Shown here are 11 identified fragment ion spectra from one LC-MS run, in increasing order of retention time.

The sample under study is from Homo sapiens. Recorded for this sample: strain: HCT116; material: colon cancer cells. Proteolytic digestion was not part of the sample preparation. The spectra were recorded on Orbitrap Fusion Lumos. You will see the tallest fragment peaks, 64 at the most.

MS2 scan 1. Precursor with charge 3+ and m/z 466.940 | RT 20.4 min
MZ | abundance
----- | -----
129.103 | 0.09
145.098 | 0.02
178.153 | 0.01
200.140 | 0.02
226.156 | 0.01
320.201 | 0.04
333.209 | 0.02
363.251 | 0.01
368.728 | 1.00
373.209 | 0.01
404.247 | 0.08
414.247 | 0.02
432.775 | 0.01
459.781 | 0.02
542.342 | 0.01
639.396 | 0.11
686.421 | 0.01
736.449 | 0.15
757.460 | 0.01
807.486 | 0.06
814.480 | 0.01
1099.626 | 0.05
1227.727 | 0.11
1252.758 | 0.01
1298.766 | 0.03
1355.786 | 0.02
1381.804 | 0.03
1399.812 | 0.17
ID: TAKANVGAGKKPKE (prob. 90%)
Formula: C60H107N19O19
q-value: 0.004
Organism: Homo sapiens
Measured neutral mass: 1397.798 Da
Fragment assignments: 145.098 = a2, 373.209 = y3, 686.421 = y6, 757.460 = y7, 814.480 = y8

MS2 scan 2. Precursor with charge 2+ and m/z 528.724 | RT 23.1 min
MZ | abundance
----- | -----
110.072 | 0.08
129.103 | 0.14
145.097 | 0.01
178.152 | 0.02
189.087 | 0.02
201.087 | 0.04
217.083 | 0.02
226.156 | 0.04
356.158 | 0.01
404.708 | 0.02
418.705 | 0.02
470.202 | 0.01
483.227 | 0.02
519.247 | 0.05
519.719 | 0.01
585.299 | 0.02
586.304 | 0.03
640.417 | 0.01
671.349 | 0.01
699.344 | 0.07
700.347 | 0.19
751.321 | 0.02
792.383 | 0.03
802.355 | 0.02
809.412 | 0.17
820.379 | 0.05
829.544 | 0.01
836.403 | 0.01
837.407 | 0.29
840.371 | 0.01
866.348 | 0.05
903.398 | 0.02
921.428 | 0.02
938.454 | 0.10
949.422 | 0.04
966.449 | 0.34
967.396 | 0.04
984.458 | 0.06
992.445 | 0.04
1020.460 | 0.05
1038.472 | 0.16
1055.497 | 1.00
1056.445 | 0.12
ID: SEM(ox)HLHDTA (prob. 90%)
Formula: C42H65N13O17S
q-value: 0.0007
Organism: Homo sapiens
Measured neutral mass: 1055.433 Da
Fragment assignments: 110.072 = imm. H, 189.087 = a2, 217.083 = b2, 519.719 = precursor-18^2+, 751.321 = b6, 802.355 = b7-64, 840.371 = y7, 866.348 = b7, 903.398 = b8-64, 967.396 = b8, 1056.445 = precursor
Further peaks fit a co-eluting peptide: REIGENHEA, 2+, precursor 527.75. Ions: 356.158 = y3, 470.202 = y4, 585.299 = b5, 699.344 = b6, 836.403 = b7

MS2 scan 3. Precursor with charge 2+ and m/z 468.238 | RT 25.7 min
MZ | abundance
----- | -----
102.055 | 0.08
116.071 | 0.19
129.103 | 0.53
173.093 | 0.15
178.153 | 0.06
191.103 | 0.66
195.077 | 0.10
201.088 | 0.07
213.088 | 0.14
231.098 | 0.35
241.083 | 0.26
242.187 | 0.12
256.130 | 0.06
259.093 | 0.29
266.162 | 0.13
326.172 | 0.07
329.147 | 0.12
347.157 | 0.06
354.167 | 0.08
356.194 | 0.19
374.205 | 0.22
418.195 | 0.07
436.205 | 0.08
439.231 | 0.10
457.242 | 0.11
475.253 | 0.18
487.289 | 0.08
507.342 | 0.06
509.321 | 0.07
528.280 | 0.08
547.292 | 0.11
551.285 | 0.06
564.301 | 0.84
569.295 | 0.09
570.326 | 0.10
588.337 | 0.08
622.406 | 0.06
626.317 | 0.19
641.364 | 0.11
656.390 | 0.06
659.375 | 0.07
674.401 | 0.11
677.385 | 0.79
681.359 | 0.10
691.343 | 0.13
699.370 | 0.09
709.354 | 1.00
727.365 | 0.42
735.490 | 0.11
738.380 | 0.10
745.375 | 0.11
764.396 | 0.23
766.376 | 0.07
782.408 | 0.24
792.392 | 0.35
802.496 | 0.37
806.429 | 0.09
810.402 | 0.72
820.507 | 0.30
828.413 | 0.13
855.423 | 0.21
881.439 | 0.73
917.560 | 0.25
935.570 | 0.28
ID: EEIKSGTTA (prob. 99%)
Formula: C38H66N10O17
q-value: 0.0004
Organism: Homo sapiens
Measured neutral mass: 934.461 Da
Fragment assignments: 102.055 = a1, 173.093 = y2-18, 191.103 = y2, 231.098 = a2, 241.083 = b2-18, 259.093 = b2, 347.157 = int. SGTT, 354.167 = b3-18, 374.205 = int. KSGT, 418.195 = y5-18, 436.205 = y5, 564.301 = y6, 569.295 = b5-18, 626.317 = b6-18, 659.375 = y7-18, 677.385 = y7, 727.365 = b7-18, 745.375 = b7, 806.429 = y8, 828.413 = b8-18

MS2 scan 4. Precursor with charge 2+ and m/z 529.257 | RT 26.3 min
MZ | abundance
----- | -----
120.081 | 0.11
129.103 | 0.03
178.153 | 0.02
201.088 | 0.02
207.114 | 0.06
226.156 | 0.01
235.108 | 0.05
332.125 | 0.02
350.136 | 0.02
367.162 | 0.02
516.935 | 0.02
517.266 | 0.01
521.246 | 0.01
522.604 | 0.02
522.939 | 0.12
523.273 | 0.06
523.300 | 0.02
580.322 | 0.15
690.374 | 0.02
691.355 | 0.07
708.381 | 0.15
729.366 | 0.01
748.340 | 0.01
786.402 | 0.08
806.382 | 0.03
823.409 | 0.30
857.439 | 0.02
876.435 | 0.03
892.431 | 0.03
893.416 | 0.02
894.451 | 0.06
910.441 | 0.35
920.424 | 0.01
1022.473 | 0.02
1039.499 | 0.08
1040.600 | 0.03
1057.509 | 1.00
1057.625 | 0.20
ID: FSDQGGRKY (prob. 99%)
Formula: C46H68N14O15
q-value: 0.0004
Organism: Homo sapiens
Measured neutral mass: 1056.499 Da
Fragment assignments: 120.081 = imm. F, 207.114 = a2, 235.108 = b2, 332.125 = b3-18, 350.136 = b3, 523.300 = y4, 580.322 = y5, 691.355 = y6-17, 708.381 = y6, 748.340 = b7, 806.382 = y7-17, 823.409 = y7, 876.435 = b8, 892.431 = y8-18, 893.416 = y8-17, 910.441 = y8, 1057.509 = precursor

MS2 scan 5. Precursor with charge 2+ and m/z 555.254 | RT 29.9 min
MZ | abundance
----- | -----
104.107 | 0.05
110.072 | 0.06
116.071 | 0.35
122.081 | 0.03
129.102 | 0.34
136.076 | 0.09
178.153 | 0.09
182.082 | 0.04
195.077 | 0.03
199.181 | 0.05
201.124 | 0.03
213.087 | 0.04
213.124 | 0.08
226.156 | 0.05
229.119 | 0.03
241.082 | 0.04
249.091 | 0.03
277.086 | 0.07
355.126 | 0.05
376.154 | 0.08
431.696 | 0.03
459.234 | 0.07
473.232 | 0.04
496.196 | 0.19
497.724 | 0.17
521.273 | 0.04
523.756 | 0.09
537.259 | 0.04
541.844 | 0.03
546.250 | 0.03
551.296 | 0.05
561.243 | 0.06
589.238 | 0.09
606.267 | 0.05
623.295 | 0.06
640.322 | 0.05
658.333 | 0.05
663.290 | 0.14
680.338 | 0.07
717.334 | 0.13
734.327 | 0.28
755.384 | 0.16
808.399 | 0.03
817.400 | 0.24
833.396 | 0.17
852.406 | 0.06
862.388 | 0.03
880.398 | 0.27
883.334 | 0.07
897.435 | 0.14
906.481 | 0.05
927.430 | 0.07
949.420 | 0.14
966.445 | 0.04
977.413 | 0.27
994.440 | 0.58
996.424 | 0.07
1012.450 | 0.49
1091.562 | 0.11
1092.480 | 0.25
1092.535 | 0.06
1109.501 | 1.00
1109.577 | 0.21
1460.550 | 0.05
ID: (pyro)-QENPHKYNP (prob. 99%)
Formula: C49H68N14O16
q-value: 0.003
Organism: Homo sapiens
Measured neutral mass: 1108.493 Da
Fragment assignments: 110.072 = imm. H, 116.071 = y1, 136.076 = imm. Y, 213.087 = a2, 241.082 = b2, 355.126 = b3, 376.154 = y3-17, 431.696 = b7-18^2+, 497.724 = b8^2+, 521.273 = y4, 546.250 = precursor-18^2+, 561.243 = a5, 589.238 = b5, 640.322 = int. PHKYN, 658.333 = y5, 717.334 = b6, 755.384 = y6, 852.406 = y7-17, 862.388 = b7-18, 880.398 = b7, 966.445 = a8, 977.413 = b8-17, 994.440 = b8, 1109.501 = precursor

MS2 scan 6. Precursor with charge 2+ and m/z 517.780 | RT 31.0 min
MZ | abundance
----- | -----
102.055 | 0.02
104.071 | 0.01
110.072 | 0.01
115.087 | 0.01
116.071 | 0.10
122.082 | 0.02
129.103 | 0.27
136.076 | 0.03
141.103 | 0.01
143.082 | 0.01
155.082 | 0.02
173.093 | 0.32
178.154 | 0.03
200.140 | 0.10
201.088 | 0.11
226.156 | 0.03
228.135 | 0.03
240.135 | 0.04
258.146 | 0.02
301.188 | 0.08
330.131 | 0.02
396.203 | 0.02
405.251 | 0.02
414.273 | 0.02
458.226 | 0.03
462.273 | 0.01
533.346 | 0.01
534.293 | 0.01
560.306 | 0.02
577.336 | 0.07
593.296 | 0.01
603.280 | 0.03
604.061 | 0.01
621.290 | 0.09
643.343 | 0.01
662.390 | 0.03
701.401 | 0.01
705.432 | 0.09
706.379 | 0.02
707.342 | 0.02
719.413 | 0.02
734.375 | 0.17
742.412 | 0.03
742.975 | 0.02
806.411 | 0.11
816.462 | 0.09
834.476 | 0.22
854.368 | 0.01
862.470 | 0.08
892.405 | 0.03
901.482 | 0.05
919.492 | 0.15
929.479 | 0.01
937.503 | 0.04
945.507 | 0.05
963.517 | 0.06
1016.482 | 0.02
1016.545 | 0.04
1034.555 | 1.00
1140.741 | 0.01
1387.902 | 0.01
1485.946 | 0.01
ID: AEEKYIKGP (prob. 99%)
Formula: C47H75N11O15
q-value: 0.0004
Organism: Homo sapiens
Measured neutral mass: 1033.545 Da
Fragment assignments: 102.055 = imm. E, 116.071 = y1, 136.076 = imm. Y, 155.082 = y2-18, 173.093 = y2, 201.088 = b2, 240.135 = int. EK-18, 258.146 = int. EK, 301.188 = y3, 330.131 = b3, 405.251 = int. KYI, 414.273 = y4, 458.226 = b4, 462.273 = int. YIKG, 533.346 = int. KYIK, 534.293 = int. EKYI, 560.306 = y5-17, 577.336 = y5, 593.296 = a5, 603.280 = b5-18, 621.290 = b5, 705.432 = y6, 706.379 = a6, 734.375 = b6, 816.462 = y7-18, 834.476 = y7, 862.470 = b7, 901.482 = b8-18, 919.492 = b8, 945.507 = y8-18, 963.517 = y8, 1034.555 = precursor

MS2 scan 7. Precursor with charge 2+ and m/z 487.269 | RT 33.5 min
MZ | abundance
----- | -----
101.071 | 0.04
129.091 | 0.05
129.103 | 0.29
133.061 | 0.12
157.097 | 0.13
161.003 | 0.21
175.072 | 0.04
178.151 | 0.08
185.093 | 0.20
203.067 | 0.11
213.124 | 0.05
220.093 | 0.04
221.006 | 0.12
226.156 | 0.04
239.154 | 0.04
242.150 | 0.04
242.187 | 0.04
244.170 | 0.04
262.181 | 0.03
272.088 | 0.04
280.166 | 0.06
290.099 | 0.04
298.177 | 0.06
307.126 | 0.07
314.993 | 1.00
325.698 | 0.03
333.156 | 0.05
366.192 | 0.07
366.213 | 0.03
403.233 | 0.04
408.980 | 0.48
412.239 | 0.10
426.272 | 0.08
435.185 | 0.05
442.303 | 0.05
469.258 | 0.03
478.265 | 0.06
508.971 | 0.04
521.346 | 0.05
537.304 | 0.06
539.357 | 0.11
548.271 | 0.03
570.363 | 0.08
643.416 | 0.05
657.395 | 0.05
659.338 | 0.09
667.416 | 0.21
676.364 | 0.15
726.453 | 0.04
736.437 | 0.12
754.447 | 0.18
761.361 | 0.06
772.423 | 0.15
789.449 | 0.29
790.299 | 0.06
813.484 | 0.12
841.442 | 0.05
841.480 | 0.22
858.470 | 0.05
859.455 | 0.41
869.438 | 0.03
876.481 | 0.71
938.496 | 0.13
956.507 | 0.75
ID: PSIKLQSSD-(amid) (prob. 99%)
Formula: C41H72N12O15
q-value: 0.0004
Organism: Homo sapiens
Measured neutral mass: 972.523 Da
Fragment assignments: 101.071 = imm. Q, 133.061 = y1, 157.097 = a2, 175.072 = int. SS, 185.093 = b2, 220.093 = y2, 242.150 = int. LQ, 242.187 = int. IK, 280.166 = b3-18, 298.177 = b3, 307.126 = y3, 325.698 = b6-17^2+, 412.239 = b8-18^2+, 426.272 = b4, 435.185 = y4, 442.303 = int. SIKL, 478.265 = precursor-18^2+, 521.346 = b5-18, 539.357 = b5, 548.271 = y5, 659.338 = y6-17, 667.416 = b6, 676.364 = y6, 726.453 = a7, 736.437 = b7-18, 754.447 = b7, 772.423 = y7-17, 789.449 = y7, 813.484 = a8, 841.480 = b8, 858.470 = y8-18, 859.455 = y8-17, 876.481 = y8

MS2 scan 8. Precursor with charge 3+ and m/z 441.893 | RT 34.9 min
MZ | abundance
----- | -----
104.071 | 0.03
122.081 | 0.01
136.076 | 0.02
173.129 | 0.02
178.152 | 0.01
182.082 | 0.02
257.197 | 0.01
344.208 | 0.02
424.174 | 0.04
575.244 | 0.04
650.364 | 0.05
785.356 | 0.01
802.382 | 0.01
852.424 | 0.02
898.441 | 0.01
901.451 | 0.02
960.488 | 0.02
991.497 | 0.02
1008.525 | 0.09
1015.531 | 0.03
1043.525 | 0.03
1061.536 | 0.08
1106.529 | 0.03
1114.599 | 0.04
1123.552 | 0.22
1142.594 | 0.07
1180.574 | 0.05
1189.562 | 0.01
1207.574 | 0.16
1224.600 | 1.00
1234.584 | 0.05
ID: VTDRSDARLQY (prob. 99%)
Formula: C55H90N18O20
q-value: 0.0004
Organism: Homo sapiens
Measured neutral mass: 1322.657 Da
Fragment assignments: 136.076 = imm. Y, 173.129 = a2, 182.082 = y1, 650.364 = y5, 852.424 = y7, 901.451 = b8, 991.497 = y8-17, 1008.525 = y8, 1106.529 = y9-17, 1114.599 = a10, 1123.552 = y9, 1142.594 = b10, 1207.574 = y10-17, 1224.600 = y10

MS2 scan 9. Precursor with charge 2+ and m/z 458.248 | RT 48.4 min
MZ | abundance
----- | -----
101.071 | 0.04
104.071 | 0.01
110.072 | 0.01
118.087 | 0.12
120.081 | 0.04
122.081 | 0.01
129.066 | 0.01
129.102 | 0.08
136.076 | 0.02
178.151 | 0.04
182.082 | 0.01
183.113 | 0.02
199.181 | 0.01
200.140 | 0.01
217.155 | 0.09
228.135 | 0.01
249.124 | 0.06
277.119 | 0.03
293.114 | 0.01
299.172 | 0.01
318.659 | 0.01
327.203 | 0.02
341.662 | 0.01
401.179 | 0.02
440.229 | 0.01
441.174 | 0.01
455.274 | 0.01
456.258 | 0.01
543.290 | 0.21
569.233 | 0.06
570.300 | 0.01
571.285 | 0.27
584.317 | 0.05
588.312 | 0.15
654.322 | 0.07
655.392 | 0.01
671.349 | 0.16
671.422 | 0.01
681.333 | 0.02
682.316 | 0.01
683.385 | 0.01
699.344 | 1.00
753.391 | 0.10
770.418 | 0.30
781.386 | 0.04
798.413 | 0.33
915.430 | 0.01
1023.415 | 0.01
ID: DERGIQVV (prob. 99%)
Formula: C38H66N12O14
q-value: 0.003
Organism: Homo sapiens
Measured neutral mass: 914.481 Da
Fragment assignments: 101.071 = imm. Q, 118.087 = y1, 200.140 = int. QV-28, 217.155 = y2, 228.135 = int. QV, 299.172 = int. GIQ, 327.203 = y3-18, 341.662 = b6-17^2+, 401.179 = b3, 441.174 = b4-17, 455.274 = int. RGIQ, 456.258 = int. ERGI, 543.290 = a5, 571.285 = b5, 671.349 = a6, 671.422 = y6, 681.333 = b6-18, 682.316 = b6-17, 699.344 = b6, 770.418 = a7, 781.386 = b7-17, 798.413 = b7

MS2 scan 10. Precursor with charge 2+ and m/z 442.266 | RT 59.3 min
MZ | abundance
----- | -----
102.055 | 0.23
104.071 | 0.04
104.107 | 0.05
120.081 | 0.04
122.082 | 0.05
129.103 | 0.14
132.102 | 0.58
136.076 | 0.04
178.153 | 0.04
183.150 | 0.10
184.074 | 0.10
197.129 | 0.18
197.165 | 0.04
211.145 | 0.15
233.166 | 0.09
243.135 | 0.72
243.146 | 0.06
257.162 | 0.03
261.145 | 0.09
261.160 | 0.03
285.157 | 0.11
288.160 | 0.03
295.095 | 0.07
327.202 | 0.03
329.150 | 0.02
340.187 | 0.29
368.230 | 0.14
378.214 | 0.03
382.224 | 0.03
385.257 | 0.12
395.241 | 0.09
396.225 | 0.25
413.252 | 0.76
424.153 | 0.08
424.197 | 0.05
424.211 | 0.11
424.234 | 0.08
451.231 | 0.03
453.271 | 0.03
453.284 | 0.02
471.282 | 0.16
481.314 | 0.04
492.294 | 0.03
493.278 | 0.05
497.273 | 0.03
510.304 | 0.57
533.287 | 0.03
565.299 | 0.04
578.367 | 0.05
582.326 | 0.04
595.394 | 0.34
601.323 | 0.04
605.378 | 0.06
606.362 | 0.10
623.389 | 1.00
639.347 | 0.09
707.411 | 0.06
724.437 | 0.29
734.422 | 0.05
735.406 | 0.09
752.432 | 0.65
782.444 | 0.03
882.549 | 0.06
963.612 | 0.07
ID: KNGIPLEL (prob. 98%)
Formula: C40H70N10O12
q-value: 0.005
Measured neutral mass: 882.517 Da
Fragment assignments: 102.055 = imm. E, 132.102 = y1, 183.150 = int. IP-28, 211.145 = int. IP, 243.135 = y2-18, 243.146 = b2, 261.145 = y2, 285.157 = int. NGI, 340.187 = int. PLE, 385.257 = a4, 395.241 = b4-18, 396.225 = b4-17, 413.252 = b4, 453.271 = y4-18, 471.282 = y4, 492.294 = b5-18, 493.278 = b5-17, 510.304 = b5, 595.394 = a6, 605.378 = b6-18, 606.362 = b6-17, 623.389 = b6, 724.437 = a7, 734.422 = b7-18, 735.406 = b7-17, 752.432 = b7

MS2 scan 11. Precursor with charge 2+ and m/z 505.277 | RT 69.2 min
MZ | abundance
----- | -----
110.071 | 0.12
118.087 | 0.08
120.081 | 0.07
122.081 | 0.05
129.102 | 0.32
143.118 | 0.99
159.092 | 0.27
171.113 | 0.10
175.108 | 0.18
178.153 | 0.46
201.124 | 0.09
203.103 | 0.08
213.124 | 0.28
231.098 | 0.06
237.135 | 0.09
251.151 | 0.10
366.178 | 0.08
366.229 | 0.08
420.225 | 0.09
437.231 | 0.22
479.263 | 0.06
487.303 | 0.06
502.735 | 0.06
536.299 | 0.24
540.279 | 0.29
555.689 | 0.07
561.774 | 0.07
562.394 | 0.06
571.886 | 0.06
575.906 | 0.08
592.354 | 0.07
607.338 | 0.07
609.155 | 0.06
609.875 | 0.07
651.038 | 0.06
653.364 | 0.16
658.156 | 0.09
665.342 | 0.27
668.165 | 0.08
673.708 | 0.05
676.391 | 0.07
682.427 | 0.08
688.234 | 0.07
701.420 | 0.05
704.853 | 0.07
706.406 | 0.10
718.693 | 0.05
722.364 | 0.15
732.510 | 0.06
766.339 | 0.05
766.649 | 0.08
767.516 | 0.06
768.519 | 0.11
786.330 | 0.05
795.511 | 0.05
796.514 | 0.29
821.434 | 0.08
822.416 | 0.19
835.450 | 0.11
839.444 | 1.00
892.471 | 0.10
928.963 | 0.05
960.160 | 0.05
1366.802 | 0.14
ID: GIWLHVEGV (prob. 99%)
Formula: C48H72N12O12
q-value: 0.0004
Measured neutral mass: 1008.539 Da
Fragment assignments: 110.071 = imm. H, 118.087 = y1, 143.118 = a2, 159.092 = imm. W, 171.113 = b2, 175.108 = y2, 237.135 = int. HV, 251.151 = int. LH, 366.178 = int. HVE, 420.225 = y7^2+, 437.231 = int. WLH, 479.263 = int. LHVE, 536.299 = int. WLHV, 540.279 = y5, 607.338 = b5, 653.364 = y6, 706.406 = b6, 821.434 = y7-18, 835.450 = b7, 839.444 = y7, 892.471 = b8